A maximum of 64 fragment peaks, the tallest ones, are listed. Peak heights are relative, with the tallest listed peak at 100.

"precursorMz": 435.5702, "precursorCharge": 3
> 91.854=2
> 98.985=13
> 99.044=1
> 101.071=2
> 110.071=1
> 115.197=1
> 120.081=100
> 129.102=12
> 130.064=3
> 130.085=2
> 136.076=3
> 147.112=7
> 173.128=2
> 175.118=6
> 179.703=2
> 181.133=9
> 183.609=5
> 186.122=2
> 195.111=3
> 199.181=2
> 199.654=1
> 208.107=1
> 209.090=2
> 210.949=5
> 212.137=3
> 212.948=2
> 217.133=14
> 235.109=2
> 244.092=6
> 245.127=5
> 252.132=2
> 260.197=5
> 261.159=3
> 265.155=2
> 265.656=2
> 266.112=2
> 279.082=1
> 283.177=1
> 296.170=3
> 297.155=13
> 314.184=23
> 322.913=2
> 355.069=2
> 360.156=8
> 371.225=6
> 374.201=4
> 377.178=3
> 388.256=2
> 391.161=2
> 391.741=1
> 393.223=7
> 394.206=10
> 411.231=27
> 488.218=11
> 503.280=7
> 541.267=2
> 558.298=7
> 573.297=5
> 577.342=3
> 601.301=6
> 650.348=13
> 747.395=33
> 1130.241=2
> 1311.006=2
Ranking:
1. KGQPFPFDQLK - secure, 99%
Modified residues: none | Monoisotopic mass: 1303.6925 Da | Backbone bonds with an ion: 9 of 10 | Neutral mass: 1303.689 Da | Residues the ladder does not order: K1-G2
What each peak is: 101.071 (immonium Q), 120.081 (immonium F), 129.102 (y(1)-18), 130.085 (y(1)-17), 147.112 (y(1)), 186.122 (b(2)), 217.133 (internal-PF-28), 244.092 (internal-DQ), 245.127 (internal-PF), 260.197 (y(2)), 296.170 (b(3)-18), 297.155 (b(3)-17), 314.184 (b(3)), 360.156 (internal-PFD), 371.225 (y(3)-17), 374.201 (y(6)(2+)), 388.256 (y(3)), 391.161 (internal-FDQ), 393.223 (b(4)-18), 394.206 (b(4)-17), 411.231 (b(4)), 503.280 (y(4)), 541.267 (b(5)-17), 558.298 (b(5)), 650.348 (y(5)), 747.395 (y(6))

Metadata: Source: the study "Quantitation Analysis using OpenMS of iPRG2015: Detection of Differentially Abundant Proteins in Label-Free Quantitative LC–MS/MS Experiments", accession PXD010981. The sample comes from Saccharomyces cerevisiae. Experimental condition: strain: S288c (ATCC 204508); material: tryptic digest of whole cells with spiked-in protein digests; spike-in mixture: sample 1. The sample was digested using trypsin. The peptide ions were fragmented by HCD; the mass spectrometer was Q Exactive.